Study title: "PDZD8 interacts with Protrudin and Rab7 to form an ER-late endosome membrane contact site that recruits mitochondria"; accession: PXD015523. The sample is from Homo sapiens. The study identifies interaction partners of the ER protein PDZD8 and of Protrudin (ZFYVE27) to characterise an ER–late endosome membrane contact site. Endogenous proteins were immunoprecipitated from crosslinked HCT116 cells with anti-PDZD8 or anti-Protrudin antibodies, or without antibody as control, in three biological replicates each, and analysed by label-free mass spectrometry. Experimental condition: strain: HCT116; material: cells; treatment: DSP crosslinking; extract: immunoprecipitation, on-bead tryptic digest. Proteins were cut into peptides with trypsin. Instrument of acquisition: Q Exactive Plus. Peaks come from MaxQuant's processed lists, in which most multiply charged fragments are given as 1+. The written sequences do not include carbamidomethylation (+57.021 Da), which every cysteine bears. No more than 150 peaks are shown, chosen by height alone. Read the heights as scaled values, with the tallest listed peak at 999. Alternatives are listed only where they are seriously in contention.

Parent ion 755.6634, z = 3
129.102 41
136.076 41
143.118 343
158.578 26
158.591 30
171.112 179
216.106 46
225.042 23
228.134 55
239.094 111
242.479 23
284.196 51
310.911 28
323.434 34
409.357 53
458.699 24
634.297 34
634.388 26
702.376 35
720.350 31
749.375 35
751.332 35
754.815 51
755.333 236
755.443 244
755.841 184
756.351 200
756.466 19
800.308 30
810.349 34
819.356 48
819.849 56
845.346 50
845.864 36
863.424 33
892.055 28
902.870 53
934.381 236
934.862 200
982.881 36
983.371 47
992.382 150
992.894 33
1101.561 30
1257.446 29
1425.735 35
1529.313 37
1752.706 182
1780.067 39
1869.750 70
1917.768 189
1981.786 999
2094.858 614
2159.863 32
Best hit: GIINDDEDDEDLMM(+15.99)ASGRPR (low, 45%) or GIINDDEDDEDLM(+15.99)MASGRPR (low, 45%)
The peaks do not settle the modification site.
Species: Homo sapiens
Explained peaks under the best match:
143.118: a2
171.112: b2
228.134: internal IN
284.196: b3
810.349: y14-H2O++
819.356: y14++
934.381: y16++
982.881: y17-NH3++
1752.706: y15
1981.786: y17
2094.858: y18